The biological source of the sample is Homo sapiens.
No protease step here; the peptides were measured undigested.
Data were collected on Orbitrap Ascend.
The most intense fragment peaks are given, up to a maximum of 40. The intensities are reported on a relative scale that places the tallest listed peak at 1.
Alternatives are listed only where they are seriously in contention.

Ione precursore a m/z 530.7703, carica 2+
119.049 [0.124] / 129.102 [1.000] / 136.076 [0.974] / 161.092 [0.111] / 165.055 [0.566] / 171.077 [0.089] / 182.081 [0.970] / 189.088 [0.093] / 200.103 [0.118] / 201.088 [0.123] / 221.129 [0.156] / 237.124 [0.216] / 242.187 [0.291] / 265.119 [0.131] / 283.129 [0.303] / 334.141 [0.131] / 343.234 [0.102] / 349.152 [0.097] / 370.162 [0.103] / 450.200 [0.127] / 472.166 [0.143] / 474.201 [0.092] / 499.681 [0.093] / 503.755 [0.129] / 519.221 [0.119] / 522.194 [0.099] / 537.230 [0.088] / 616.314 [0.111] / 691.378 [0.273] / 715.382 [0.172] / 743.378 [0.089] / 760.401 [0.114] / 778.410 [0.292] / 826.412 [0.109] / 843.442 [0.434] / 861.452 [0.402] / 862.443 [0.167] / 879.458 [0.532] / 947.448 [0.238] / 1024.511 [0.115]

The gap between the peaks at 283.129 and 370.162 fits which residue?
A difference of 87.033 is observed; it matches serine (S), residue mass 87.032.

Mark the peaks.
imm. Y at 136.076, y1 at 182.081, b8 at 879.458, b8-H2O at 861.452, y2 at 283.129, b7 at 778.410, b2 at 242.187, b6 at 691.378, y8 at 947.448, y2-H2O at 265.119, TYGQ internal at 450.200, b7-H2O at 760.401, ST-CO internal at 161.092, y3 at 370.162, b3 at 343.234, YGQ internal at 349.152, ST internal at 189.088, ST-H2O internal at 171.077, y5-H2O at 537.230

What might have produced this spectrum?
1) LKTYGQSTY (confidence 0.99)

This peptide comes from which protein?
26S proteasome regulatory subunit 7 (PSMC2, P35998), residues 33 to 41.

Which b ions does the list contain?
b2, b3, b6, b7 and b8.

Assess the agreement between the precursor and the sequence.
+2.2 ppm, based on a calculated m/z of 530.7691.

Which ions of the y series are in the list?
y1, y2, y3 and y8.